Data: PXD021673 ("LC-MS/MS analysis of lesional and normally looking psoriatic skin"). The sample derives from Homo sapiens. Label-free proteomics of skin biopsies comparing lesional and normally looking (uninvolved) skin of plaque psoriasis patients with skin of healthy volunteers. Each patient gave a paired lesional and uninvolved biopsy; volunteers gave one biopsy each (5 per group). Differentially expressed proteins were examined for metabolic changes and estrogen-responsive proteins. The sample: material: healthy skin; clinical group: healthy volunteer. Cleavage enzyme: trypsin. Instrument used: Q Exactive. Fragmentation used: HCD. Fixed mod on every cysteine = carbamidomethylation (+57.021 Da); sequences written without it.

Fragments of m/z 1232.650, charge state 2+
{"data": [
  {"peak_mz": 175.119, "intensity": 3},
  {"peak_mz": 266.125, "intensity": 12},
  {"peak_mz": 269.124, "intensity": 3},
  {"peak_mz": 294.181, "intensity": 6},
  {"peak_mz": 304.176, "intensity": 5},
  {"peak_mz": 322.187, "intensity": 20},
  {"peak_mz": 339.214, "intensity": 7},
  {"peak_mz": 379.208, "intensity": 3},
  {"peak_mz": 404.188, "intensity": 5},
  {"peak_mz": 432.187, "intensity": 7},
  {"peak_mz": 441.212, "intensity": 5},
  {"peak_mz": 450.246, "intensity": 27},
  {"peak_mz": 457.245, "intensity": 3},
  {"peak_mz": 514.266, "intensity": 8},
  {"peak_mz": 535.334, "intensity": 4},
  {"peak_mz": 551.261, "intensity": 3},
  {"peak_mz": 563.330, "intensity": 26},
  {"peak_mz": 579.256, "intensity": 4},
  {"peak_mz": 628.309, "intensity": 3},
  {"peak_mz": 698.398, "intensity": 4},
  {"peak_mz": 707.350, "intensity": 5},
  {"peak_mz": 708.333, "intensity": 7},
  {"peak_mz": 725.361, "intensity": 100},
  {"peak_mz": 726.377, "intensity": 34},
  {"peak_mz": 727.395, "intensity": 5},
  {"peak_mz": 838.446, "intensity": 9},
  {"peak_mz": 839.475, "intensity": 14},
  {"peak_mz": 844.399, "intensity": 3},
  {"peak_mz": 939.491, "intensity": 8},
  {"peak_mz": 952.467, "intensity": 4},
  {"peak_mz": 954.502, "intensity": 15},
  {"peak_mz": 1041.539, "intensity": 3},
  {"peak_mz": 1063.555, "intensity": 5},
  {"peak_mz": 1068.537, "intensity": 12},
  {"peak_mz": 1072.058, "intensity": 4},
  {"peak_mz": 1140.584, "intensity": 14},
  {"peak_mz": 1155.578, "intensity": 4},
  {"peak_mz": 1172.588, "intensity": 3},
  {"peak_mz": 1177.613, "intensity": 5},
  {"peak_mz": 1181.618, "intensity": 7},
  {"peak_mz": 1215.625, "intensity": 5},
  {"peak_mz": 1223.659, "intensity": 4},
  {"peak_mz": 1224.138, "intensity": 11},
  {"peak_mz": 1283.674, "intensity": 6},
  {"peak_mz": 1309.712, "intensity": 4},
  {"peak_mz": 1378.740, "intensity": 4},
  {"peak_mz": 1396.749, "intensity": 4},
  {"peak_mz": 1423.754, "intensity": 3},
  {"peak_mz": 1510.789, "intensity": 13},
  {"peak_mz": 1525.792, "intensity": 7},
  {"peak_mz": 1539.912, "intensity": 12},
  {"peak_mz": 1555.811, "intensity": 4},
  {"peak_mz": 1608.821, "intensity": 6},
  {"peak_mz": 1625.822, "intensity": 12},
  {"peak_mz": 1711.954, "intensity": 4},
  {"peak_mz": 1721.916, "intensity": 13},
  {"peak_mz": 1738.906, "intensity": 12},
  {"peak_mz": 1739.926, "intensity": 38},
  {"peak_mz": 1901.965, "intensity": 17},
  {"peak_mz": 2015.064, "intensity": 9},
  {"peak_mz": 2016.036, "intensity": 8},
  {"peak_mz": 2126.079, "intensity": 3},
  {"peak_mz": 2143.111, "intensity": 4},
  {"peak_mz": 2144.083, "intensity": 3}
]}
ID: AIHQLYLDSNKIETIPNGYFK
Posterior probability: 0.99
Mods: none
Molecular formula: C114H174N28O33
Calculated mass: 2463.2798 Da
Explained intensity: 78%
Cleavages seen: 18 of 20
Organism: Homo sapiens
Termini: one end was not made by the enzyme
Order taken from the database: A1-I2, F20-K21
Marked peaks: int. HQ (266.125), int. PNG (269.124), y2 (294.181), b3-H2O (304.176), b3 (322.187), int. IHQ (379.208), int. PNGY (432.187), b4 (450.246), y3 (457.245), y4 (514.266), a5 (535.334), b5 (563.330), int. PNGYF (579.256), y5 (628.309), y6-NH3 (708.333), y6 (725.361), y7 (838.446), b7 (839.475), y8 (939.491), b8 (954.502), b9 (1041.539), y9 (1068.537), y18(2+) (1072.058), y19(2+) (1140.584), b10 (1155.578), y10 (1181.618), parent-NH3(2+) (1224.138), b11 (1283.674), y11 (1309.712), b12-H2O (1378.740), b12 (1396.749), y12 (1423.754), y13 (1510.789), b13 (1525.792), y14 (1625.822), b15-H2O (1721.916), y15 (1738.906), b15 (1739.926), y16 (1901.965), y17 (2015.064), y18-NH3 (2126.079), y18 (2143.111)